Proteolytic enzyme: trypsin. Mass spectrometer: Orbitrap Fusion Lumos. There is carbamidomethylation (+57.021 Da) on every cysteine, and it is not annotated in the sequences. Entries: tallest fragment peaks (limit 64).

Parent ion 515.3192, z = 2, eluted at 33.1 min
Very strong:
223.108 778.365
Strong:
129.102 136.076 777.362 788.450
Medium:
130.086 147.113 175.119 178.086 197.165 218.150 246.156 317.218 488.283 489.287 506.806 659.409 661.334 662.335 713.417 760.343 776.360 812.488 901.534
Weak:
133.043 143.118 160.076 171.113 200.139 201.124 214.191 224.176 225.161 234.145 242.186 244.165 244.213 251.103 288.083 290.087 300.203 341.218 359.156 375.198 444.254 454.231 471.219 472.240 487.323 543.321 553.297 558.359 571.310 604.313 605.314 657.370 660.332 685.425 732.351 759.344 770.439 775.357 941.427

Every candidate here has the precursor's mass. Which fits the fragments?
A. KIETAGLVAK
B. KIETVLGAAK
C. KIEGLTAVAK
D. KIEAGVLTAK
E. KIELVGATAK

Choice A (KIETAGLVAK).

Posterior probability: 0.99
Peaks accounted for:
| m/z | ion |
|---|---|
| 129.102 | y1-H2O+ |
| 788.450 | y8+ |
| 901.534 | y9+ |
| 218.150 | y2+ |
| 147.113 | y1+ |
| 659.409 | y7+ |
| 130.086 | y1-NH3+ |
| 713.417 | b7+ |
| 317.218 | y3+ |
| 506.806 | parent-NH3++ |
| 812.488 | b8+ |
| 770.439 | y8-H2O+ |
| 487.323 | y5+ |
| 558.359 | y6+ |
| 200.139 | y2-H2O+ |
| 244.165 | y5++ |
| 225.161 | b2-NH3+ |
| 201.124 | y2-NH3+ |
| 242.186 | b2+ |
| 341.218 | int(AGLV) |
| 685.425 | a7+ |
| 359.156 | int(ETAG) |
| 214.191 | a2+ |
| 224.176 | b2-H2O+ |